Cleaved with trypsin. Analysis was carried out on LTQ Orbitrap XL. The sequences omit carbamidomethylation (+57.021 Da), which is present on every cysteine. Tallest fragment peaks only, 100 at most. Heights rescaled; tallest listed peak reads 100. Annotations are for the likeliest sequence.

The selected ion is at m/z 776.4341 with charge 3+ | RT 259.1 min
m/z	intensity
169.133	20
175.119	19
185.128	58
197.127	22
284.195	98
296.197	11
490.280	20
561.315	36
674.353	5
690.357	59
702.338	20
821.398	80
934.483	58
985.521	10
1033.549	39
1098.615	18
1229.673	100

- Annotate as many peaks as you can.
    175.119 y1 +R
  490.280 y4 +MAL
  561.315 y5 +A
  690.357 y6 +E
  821.398 y7 +M
  934.483 y8 +I
  1033.549 y9 +V
  1229.673 y11 +PV
  185.128 b2 +AL
  284.195 b3 +V
  1098.615 b11
  169.133 int. PV-CO
  197.127 int. PV
  296.197 int. PVV

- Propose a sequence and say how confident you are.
  ALVLPSFAEGLPVVIMEAMALR
Certainty: secure

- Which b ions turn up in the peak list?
  b2, b3 and b11.